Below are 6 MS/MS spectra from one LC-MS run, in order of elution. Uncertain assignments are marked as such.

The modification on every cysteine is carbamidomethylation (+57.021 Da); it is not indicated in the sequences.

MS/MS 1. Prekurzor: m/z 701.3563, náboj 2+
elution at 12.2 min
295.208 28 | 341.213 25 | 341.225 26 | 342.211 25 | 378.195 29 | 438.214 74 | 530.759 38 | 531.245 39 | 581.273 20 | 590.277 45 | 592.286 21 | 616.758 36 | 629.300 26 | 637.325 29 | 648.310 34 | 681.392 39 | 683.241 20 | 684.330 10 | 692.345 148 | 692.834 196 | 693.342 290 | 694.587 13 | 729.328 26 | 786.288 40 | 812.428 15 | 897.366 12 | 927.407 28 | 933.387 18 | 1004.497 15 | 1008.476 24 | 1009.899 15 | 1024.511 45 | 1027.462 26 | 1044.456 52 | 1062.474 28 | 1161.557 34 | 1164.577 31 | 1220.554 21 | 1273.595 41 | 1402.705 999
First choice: QLVGEERPDGSSK - 90%
Theoretical neutral mass: 1400.6896 Da; Bonds covered: 5 of 12; Residues the ladder does not order: L2-V3, G4-E5, E6-R7, P8-D9, G10-K13
Identified fragments: 341.213 b3 | 378.195 y4 | 438.214 y8++ | 531.245 y10++ | 590.277 y6 | 637.325 y12++ | 692.345 precursor-H2O++ | 692.834 precursor-NH3++ | 693.342 precursor-NH3++ 13C | 812.428 b7 | 1024.511 b9 | 1044.456 y10-NH3

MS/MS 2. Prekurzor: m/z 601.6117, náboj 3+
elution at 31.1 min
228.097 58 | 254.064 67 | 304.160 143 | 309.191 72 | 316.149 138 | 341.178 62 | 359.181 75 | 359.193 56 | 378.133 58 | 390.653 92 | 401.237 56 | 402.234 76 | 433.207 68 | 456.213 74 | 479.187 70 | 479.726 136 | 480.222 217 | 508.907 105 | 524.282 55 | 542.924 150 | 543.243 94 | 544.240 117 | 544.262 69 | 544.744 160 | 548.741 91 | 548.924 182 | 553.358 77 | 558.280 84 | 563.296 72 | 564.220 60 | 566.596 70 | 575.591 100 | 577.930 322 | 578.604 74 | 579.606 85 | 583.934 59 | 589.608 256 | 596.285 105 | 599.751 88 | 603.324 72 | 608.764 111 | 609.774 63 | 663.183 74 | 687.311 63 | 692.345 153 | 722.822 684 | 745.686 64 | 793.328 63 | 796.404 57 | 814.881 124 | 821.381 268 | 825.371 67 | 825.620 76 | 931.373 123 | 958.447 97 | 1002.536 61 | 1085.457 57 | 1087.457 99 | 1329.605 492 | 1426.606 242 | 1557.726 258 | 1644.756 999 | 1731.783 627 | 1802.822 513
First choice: ASSLDLEEHMEKEER - 98%
Theoretical neutral mass: 1801.8152 Da; Bonds covered: 11 of 14; Residues the ladder does not order: M10-K12, E14-R15
Identified fragments: 228.097 b3-H2O | 304.160 y2 | 316.149 internal SLD | 341.178 b4-H2O | 359.193 b4 | 433.207 y3 | 456.213 b5-H2O | 479.726 y7++ | 544.240 y8++ | 544.262 y4-NH3 | 548.924 y13+++ | 577.930 y14+++ | 599.751 y9-H2O++ | 608.764 y9++ | 722.822 y11++ | 821.381 y6 | 958.447 y7 | 1329.605 y10 | 1426.606 y11-H2O | 1557.726 y12 | 1644.756 y13 | 1731.783 y14 | 1802.822 precursor

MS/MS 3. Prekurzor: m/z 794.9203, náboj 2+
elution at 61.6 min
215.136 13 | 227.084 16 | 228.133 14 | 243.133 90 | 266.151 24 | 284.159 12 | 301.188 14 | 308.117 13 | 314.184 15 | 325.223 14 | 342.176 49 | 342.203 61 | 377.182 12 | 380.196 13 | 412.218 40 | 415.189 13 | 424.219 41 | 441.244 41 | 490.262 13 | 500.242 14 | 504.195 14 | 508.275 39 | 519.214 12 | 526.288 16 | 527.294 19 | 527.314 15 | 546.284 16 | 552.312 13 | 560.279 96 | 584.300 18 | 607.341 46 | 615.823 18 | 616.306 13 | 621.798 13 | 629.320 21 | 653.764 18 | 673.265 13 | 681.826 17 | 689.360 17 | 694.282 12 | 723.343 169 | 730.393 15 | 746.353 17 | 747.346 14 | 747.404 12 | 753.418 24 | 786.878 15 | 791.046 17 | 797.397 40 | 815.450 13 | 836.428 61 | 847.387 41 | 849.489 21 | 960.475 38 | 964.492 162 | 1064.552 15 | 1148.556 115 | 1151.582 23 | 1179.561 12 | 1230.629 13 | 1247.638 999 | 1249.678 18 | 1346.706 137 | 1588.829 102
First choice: ELVPSVQLYSSNPR - 99%
Theoretical neutral mass: 1587.8257 Da; Bonds covered: 8 of 13; Residues the ladder does not order: P4-S5, S10-R14
Identified fragments: 243.133 b2 | 266.151 internal VPS-H2O | 284.159 internal VPS | 342.203 b3 | 412.218 internal PSVQ | 508.275 b5-H2O | 526.288 b5 | 560.279 y5 | 607.341 b6-H2O | 723.343 y6 | 730.393 y13++ | 753.418 b7 | 836.428 y7 | 964.492 y8 | 1247.638 y11 | 1346.706 y12 | 1588.829 precursor
Another precursor seems to contribute: GGLNVSTLTNIDDNR (2+), giving 228.133 b3 | 342.176 b4 | 441.244 b5 | 519.214 y4 | 847.387 y7 | 960.475 y8 | 1148.556 y10

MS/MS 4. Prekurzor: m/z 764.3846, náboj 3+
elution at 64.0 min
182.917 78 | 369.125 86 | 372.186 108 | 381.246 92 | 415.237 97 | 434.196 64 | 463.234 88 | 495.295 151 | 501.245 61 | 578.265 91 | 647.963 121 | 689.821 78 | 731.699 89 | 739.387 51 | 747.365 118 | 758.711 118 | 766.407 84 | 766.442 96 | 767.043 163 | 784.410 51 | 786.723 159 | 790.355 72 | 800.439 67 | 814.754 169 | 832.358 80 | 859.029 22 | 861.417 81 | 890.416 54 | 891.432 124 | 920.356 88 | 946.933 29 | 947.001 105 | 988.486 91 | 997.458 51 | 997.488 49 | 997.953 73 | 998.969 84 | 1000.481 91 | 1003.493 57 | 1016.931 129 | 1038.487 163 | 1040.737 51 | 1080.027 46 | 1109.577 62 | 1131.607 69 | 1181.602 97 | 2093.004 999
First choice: VVVTNGMVIPNYSKPDDWEK - 90%
Theoretical neutral mass: 2290.1304 Da; Bonds covered: 6 of 19; Residues the ladder does not order: N5-G6, M7-V8, P10-K20
Identified fragments: 372.186 internal VTNG | 381.246 b4-H2O | 495.295 b5-H2O | 689.821 y11++ | 758.711 precursor-NH3+++ | 800.439 b8 | 861.417 y14++ | 946.933 y16++ | 997.458 y17++ | 997.953 y17++ 13C | 1038.487 y18-NH3++ | 2093.004 y18

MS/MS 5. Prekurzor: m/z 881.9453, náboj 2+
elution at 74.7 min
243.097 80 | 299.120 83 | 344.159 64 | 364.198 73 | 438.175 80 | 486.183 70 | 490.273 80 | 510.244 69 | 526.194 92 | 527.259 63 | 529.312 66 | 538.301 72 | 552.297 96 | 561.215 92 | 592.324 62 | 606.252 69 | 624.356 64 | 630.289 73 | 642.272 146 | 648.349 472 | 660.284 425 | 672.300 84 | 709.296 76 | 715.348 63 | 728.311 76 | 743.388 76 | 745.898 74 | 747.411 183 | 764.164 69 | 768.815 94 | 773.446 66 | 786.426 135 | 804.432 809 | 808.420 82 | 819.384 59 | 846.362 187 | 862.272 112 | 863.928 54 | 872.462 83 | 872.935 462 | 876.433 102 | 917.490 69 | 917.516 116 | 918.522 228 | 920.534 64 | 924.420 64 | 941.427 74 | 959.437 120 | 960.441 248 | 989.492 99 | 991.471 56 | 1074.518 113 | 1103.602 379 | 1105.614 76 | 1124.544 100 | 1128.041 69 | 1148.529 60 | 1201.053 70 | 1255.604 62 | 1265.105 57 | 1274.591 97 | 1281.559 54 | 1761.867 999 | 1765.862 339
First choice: SEGETGVWLGVGTPFAR - 90%
Theoretical neutral mass: 1761.8686 Da; Bonds covered: 7 of 16; Residues the ladder does not order: S1-G6, G12-T13, P14-R17
Identified fragments: 486.183 b5-H2O | 490.273 y4 | 552.297 y10++ | 561.215 b6 | 642.272 b7-H2O | 648.349 y6 | 660.284 b7 | 747.411 y7 | 786.426 y8-H2O | 804.432 y8 | 846.362 b8 | 872.935 precursor-H2O++ | 917.516 y9 | 941.427 b9-H2O | 959.437 b9 | 1103.602 y10 | 1255.604 b13-H2O

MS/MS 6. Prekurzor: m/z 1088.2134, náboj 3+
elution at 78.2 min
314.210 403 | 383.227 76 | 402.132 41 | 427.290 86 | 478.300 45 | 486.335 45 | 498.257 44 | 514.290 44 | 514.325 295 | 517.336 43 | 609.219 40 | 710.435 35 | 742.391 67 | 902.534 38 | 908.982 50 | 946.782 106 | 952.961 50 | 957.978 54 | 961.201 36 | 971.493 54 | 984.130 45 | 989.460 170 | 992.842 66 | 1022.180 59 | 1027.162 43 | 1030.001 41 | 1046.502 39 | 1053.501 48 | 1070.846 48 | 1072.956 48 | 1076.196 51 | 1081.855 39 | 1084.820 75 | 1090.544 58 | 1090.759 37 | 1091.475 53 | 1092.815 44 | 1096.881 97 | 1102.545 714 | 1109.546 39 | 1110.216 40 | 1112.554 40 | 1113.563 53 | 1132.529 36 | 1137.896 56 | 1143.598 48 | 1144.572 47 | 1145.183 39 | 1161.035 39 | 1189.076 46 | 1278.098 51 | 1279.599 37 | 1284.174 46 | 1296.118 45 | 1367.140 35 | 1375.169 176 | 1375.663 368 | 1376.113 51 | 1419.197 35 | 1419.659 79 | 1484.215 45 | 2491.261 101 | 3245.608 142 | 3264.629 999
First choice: SLLLSPVTNNDFSIDGKFDQTPFEVTYSK - 60%
Identified fragments: 314.210 b3 | 427.290 b4 | 498.257 y4 | 514.325 b5 | 710.435 b7 | 1046.502 y18-NH3++ | 1161.035 y20-NH3++ | 1375.169 y24++ | 1375.663 y24++ 13C

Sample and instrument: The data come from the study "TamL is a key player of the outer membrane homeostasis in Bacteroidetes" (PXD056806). The analysed material came from Flavobacterium johnsoniae. Sample details: medium: CYE medium. The digestion used trypsin. Acquisition instrument: timsTOF Pro.